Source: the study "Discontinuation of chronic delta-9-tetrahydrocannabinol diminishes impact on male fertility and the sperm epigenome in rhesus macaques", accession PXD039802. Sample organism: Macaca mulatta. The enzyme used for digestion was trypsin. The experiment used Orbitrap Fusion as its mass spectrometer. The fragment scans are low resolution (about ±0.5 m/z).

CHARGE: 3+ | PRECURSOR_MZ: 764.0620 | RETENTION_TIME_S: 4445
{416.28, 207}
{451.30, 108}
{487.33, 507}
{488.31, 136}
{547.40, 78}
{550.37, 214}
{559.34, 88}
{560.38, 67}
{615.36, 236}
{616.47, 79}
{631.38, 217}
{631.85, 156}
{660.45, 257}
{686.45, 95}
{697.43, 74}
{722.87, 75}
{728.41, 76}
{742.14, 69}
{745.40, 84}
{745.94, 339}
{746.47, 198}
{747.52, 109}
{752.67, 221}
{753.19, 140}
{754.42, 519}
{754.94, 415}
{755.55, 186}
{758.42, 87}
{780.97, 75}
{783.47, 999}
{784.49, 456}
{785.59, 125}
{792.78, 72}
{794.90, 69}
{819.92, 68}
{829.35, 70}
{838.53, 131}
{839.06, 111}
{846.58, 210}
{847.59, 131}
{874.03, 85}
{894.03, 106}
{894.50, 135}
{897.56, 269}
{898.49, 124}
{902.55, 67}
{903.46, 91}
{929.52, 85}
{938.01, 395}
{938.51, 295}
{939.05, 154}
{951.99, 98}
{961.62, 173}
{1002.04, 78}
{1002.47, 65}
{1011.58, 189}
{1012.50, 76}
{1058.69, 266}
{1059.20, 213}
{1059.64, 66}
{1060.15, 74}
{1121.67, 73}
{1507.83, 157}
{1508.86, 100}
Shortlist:
1. [TMTpro]-EILSVDC[Carbamidomethyl]SANNPAQAQLR 99%
Error: -2.9 ppm | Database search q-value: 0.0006 | Order not shown by the fragments: E1-I2, S4-V5, S8-A9
Peak annotations: 416.28 (y3), 487.33 (y4), 488.31 (y4 iso1), 547.40 (b2), 615.36 (y5), 616.47 (y5 iso1), 631.38 (b9-H2O(2+)), 660.45 (b3), 686.45 (y6), 697.43 (b10(2+)), 722.87 (y13(2+)), 745.40 (b11-H2O(2+)), 754.42 (b11(2+)), 758.42 (precursor-H2O(3+)), 783.47 (y7), 784.49 (y7 iso1), 829.35 (b13-H2O(2+)), 838.53 (b13(2+)), 846.58 (b5), 847.59 (b5 iso1), 897.56 (y8), 898.49 (y8 iso1), 902.55 (b14(2+)), 938.01 (b15(2+)), 961.62 (b6), 1002.04 (b16(2+)), 1011.58 (y9), 1012.50 (y9 iso1), 1058.69 (b17(2+)), 1121.67 (b7), 1507.83 (b11), 1508.86 (b11 iso1)